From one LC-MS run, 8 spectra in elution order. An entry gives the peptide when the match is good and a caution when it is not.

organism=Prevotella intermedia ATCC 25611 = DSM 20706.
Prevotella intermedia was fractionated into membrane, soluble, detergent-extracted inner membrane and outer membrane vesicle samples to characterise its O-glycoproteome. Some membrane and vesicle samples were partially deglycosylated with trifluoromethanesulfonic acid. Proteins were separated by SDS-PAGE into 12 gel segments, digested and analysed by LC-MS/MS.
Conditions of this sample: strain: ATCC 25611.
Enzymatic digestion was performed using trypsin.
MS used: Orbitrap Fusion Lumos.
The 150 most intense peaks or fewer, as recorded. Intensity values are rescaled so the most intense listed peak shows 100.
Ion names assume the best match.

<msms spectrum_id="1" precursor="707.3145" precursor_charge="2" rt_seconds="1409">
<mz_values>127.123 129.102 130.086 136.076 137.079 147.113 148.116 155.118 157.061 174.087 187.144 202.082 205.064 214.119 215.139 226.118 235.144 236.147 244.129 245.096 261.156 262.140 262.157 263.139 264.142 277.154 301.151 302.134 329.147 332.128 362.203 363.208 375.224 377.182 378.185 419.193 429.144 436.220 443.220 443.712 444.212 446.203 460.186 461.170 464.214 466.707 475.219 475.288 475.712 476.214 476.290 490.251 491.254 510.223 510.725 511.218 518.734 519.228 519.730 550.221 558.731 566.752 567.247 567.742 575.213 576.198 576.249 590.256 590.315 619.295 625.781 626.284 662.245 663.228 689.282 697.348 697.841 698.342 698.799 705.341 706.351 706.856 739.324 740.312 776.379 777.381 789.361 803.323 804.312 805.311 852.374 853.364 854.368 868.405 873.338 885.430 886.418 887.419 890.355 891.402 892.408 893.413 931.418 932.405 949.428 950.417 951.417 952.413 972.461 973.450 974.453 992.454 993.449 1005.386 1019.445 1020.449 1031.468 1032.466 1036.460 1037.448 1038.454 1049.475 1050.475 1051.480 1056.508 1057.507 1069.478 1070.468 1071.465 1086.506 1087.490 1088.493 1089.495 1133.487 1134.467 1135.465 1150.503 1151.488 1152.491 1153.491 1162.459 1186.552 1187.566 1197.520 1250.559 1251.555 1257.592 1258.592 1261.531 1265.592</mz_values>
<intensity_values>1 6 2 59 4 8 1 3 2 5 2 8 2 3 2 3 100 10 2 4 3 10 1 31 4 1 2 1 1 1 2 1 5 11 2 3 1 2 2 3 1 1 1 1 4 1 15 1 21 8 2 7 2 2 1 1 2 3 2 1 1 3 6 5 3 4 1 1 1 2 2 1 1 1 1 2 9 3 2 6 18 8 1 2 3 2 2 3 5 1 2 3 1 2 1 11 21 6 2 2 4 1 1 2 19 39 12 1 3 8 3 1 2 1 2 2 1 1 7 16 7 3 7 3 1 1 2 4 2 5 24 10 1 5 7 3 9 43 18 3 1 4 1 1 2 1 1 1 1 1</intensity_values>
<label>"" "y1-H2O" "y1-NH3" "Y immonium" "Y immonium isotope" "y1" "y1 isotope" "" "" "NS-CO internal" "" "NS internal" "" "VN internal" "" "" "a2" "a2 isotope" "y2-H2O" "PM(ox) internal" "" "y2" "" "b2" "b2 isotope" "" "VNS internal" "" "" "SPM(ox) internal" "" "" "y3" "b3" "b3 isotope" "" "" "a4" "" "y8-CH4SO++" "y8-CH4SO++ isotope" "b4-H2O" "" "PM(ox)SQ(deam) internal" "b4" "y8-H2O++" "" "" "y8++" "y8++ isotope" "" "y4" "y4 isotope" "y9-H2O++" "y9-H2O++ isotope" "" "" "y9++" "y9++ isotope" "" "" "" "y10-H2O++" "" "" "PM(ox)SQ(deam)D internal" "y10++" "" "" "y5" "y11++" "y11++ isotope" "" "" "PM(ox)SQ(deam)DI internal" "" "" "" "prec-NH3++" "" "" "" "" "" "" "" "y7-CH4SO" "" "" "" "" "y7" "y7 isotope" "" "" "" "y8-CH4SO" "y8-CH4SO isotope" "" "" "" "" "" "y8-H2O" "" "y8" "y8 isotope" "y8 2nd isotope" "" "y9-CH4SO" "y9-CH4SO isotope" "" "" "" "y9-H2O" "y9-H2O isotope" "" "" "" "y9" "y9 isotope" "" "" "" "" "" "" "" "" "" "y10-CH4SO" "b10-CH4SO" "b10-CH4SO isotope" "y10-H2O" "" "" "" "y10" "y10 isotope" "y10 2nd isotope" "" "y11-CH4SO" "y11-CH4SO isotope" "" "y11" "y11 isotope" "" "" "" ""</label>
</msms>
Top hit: YVNSPM(ox)SQ(deam)DIDK, probability 95%
Mods: oxidation on M6 and deamidation on Q8
Calculated mass: 1412.6130 Da
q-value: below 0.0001
Observed mass: 1412.614 Da

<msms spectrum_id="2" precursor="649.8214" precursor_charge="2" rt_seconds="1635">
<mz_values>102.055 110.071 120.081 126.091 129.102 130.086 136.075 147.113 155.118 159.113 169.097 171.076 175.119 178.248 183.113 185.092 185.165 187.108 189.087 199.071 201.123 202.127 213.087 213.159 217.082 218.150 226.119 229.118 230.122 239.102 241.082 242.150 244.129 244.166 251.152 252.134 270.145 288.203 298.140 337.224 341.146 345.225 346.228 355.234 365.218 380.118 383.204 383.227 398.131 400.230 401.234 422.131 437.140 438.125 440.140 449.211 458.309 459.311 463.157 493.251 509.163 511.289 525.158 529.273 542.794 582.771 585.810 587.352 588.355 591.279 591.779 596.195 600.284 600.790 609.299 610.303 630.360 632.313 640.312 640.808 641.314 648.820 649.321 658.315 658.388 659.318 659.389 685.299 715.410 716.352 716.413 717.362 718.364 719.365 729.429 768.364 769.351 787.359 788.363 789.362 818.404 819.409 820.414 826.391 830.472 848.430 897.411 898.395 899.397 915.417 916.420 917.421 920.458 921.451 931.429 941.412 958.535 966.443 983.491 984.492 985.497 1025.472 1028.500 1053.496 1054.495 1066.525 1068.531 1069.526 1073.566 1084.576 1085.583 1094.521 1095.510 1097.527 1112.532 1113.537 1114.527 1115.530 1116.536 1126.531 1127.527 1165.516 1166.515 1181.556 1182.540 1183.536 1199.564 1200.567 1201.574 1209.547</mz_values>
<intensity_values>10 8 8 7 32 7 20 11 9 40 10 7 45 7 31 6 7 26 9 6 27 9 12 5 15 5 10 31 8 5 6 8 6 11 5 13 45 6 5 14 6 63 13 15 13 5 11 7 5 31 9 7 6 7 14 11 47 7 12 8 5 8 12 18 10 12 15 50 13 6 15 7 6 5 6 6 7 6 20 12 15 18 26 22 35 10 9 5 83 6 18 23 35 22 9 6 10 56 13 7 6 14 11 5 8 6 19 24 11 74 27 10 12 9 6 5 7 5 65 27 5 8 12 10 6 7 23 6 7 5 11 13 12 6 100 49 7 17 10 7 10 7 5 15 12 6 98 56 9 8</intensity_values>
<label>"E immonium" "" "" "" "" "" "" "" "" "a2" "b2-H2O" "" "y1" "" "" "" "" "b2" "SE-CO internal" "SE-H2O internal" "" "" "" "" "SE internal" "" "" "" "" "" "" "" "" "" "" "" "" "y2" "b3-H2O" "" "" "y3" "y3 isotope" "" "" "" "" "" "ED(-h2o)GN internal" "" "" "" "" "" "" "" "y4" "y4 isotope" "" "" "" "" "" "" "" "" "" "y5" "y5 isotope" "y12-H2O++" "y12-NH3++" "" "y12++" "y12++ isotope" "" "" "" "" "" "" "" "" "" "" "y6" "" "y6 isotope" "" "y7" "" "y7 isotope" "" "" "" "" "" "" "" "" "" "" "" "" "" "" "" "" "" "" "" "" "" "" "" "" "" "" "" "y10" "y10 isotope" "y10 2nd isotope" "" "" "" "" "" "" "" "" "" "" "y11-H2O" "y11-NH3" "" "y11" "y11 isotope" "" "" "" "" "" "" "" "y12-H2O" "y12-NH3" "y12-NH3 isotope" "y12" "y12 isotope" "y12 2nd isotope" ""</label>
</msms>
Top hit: VSED(-h2o)GNGAEIGLR, probability 85%
Mods: dehydration on D4
Calculated mass: 1297.6262 Da
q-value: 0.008
Observed mass: 1297.628 Da

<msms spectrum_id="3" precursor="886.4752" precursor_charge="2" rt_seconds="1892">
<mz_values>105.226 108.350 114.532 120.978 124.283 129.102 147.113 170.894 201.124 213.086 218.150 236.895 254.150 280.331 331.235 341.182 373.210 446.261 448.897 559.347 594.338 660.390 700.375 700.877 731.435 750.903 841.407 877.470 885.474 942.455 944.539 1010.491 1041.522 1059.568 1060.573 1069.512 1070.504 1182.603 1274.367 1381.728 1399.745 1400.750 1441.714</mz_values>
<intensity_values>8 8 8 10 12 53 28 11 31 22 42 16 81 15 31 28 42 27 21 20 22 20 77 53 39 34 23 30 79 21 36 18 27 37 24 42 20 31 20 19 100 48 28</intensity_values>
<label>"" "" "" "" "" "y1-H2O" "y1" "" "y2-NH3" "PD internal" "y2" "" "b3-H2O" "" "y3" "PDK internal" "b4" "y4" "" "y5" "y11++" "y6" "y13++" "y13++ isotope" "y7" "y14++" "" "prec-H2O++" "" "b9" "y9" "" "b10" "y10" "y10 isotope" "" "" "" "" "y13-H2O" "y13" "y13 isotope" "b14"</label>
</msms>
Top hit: ATVTPDKN(deam)NVATLDLAK, probability 95%; ATVTPDKNN(deam)VATLDLAK, probability 5%
Same sequence; the site is what is uncertain.
Mods: deamidation on N8
Calculated mass: 1770.9363 Da
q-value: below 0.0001
Observed mass: 1770.936 Da

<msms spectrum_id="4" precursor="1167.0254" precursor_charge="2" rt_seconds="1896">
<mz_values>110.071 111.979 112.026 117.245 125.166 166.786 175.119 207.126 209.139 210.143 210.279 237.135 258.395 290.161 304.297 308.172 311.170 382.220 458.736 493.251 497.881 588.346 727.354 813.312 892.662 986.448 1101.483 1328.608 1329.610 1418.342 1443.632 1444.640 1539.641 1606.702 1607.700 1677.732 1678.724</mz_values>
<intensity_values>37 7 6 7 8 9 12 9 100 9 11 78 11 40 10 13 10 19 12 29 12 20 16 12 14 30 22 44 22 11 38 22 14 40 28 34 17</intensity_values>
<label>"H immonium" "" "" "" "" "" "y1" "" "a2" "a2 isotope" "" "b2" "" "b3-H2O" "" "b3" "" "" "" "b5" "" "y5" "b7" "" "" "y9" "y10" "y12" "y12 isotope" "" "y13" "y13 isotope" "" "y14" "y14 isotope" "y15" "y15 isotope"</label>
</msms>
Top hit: HVAGQYAYDNLDD(-h2o)DGEAQTLR, probability 35%; HVAGQYAYDNLDDD(-h2o)GEAQTLR, probability 35%; HVAGQYAYDNLDDDGE(-h2o)AQTLR, probability 10%
Same sequence; the site is what is uncertain.
Observed mass: 2332.036 Da

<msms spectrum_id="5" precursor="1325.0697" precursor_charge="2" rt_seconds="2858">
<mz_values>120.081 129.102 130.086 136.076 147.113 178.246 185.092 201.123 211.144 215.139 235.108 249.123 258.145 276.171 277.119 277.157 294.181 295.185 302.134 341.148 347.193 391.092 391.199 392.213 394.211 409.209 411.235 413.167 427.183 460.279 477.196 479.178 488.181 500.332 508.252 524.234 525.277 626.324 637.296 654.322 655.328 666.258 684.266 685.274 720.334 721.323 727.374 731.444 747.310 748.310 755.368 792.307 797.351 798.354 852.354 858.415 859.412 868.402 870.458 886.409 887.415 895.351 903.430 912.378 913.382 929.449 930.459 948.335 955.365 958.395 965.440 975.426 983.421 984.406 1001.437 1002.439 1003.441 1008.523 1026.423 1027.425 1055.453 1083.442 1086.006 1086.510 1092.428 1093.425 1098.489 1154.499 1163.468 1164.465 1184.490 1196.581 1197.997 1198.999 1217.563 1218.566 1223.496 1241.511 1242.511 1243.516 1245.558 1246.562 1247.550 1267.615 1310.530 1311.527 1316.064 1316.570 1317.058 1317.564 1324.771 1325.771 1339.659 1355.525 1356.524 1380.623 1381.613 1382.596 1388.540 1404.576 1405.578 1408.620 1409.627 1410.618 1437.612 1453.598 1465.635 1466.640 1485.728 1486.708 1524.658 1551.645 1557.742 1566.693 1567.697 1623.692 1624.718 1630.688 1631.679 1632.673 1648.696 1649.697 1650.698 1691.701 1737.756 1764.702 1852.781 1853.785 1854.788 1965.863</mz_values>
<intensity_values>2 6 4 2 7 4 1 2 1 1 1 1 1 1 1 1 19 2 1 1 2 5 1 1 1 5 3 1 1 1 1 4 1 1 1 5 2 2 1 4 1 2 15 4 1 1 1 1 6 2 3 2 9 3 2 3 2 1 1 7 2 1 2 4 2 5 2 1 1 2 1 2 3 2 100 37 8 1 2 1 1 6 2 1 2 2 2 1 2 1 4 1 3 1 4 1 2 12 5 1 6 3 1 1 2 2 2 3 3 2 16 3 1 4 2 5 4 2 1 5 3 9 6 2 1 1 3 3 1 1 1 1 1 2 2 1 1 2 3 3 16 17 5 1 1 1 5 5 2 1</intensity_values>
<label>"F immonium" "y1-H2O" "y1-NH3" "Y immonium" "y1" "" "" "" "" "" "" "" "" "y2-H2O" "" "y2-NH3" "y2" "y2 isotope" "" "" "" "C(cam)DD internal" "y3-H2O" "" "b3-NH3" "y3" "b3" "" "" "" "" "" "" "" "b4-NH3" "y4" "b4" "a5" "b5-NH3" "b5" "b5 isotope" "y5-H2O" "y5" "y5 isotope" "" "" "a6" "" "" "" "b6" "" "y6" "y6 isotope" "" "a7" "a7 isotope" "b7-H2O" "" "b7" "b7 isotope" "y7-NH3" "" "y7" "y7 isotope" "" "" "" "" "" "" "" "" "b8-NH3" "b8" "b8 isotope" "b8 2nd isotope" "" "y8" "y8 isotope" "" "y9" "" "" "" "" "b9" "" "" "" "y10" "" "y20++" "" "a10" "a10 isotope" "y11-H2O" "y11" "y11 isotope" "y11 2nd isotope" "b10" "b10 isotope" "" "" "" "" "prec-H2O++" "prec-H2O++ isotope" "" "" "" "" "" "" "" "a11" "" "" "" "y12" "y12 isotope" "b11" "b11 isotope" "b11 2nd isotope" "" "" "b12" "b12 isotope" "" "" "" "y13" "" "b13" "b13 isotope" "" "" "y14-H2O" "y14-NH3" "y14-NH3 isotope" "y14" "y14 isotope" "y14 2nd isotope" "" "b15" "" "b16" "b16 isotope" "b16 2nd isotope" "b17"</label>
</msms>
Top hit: (+26)-IDRNETMDPFYGTGNDIC(cam)DDFK, probability 85%
Mods: an acetaldehyde adduct on the N-terminus and carbamidomethylation on C18
Calculated mass: 2648.1159 Da
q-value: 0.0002
Observed mass: 2648.125 Da

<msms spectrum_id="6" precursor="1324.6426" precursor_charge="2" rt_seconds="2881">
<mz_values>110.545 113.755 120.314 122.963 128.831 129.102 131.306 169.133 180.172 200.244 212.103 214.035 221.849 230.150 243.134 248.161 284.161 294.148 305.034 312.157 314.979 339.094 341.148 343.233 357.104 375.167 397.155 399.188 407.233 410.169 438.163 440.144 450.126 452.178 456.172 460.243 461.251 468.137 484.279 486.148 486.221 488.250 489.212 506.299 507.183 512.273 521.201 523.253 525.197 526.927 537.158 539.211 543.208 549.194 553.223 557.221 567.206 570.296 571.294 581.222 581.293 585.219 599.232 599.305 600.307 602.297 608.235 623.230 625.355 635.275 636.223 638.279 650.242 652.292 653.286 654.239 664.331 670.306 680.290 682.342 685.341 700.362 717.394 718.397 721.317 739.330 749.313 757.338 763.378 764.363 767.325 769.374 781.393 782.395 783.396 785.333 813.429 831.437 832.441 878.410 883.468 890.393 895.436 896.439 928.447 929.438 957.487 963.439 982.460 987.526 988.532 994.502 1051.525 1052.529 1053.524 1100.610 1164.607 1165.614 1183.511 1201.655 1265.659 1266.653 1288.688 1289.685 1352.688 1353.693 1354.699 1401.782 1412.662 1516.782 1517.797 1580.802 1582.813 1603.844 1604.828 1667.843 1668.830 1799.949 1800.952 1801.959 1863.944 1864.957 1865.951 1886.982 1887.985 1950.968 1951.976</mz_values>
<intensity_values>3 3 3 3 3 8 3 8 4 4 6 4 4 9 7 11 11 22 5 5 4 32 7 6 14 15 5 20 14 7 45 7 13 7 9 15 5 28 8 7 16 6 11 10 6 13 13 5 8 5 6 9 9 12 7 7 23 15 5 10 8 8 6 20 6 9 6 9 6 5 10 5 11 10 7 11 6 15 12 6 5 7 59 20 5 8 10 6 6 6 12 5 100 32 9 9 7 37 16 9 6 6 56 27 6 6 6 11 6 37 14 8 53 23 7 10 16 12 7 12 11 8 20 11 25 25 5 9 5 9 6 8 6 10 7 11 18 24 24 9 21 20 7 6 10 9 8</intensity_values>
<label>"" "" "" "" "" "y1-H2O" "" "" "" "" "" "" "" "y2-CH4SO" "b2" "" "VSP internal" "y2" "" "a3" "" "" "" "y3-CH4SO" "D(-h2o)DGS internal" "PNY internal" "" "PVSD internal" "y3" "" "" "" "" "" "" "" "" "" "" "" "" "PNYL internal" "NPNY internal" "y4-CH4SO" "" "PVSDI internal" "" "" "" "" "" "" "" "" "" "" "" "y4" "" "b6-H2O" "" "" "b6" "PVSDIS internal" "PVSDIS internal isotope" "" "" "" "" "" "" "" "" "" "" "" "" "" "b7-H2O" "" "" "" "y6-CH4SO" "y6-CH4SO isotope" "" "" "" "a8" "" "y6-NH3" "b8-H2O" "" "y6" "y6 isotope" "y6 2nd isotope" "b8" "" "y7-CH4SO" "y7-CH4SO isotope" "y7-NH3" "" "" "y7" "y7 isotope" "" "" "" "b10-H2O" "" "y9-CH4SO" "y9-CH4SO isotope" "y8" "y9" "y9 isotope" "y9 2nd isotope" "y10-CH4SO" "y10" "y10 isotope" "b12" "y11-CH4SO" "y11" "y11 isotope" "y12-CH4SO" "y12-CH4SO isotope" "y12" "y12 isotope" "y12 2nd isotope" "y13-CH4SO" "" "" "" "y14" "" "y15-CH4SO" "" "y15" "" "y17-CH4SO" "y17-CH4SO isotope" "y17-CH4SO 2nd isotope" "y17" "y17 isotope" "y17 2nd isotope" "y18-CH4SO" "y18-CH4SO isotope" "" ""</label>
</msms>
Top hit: IED(-h2o)DGSVSPVSDISTLGVNPNYLM(ox)K, probability 35%; IEDD(-h2o)GSVSPVSDISTLGVNPNYLM(ox)K, probability 35%; IEDDGS(-h2o)VSPVSDISTLGVNPNYLM(ox)K, probability 10%
Same sequence; the site is what is uncertain.
Observed mass: 2647.271 Da

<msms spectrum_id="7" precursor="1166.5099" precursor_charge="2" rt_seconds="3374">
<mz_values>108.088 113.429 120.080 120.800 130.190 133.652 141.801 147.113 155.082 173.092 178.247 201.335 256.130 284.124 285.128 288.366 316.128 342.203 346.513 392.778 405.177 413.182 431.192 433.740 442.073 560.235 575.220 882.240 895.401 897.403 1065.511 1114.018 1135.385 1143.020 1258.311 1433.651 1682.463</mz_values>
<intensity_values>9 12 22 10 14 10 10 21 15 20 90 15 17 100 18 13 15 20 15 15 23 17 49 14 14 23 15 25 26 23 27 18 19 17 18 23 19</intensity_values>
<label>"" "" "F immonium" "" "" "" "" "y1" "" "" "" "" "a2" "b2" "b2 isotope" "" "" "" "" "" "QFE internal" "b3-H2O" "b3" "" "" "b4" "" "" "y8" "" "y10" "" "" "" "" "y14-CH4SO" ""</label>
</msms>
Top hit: (+26)-EQFEQFGPM(ox)MGLSNMGDMIK, probability 20%; (+26)-EQFEQFGPMM(ox)GLSNMGDMIK, probability 15%
Same sequence; the site is what is uncertain.
Observed mass: 2331.005 Da

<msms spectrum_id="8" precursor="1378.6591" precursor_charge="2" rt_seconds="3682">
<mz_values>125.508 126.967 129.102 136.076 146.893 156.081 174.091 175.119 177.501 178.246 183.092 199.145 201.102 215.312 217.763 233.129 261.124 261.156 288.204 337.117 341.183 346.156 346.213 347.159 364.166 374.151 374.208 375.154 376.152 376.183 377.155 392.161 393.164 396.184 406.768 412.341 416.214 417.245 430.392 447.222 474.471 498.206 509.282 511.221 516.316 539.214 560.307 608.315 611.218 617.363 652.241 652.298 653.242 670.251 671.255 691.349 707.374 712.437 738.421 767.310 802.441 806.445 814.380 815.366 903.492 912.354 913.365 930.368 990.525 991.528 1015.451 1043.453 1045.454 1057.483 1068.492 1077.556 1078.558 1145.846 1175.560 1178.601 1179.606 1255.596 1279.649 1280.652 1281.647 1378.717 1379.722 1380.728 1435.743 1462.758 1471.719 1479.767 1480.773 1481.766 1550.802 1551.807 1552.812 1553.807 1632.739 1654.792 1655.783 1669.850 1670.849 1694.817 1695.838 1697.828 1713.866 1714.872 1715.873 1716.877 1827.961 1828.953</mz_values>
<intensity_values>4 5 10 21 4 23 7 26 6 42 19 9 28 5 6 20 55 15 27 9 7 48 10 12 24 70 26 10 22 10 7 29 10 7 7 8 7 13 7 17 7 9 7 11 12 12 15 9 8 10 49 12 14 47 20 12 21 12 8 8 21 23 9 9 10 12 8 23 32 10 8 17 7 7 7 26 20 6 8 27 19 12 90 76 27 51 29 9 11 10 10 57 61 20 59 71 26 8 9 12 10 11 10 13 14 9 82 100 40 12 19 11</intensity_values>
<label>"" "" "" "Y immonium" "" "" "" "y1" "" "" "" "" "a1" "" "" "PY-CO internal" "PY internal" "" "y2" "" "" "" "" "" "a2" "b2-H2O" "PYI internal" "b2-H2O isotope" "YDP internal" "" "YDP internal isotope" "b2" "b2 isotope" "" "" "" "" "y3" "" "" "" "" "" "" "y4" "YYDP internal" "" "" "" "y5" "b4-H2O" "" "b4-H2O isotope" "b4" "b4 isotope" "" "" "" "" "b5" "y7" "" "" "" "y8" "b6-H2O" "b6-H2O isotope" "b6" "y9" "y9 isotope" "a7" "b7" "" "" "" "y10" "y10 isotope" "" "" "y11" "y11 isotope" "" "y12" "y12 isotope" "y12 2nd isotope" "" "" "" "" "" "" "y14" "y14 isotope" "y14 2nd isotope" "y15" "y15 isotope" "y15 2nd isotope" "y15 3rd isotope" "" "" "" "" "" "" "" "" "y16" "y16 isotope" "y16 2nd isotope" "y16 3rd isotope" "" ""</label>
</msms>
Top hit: (ac)-WYYDPYIYATVTTSSTGQTVELR, probability 90%
Mods: acetylation on the N-terminus
Calculated mass: 2755.3017 Da
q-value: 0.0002
Observed mass: 2755.304 Da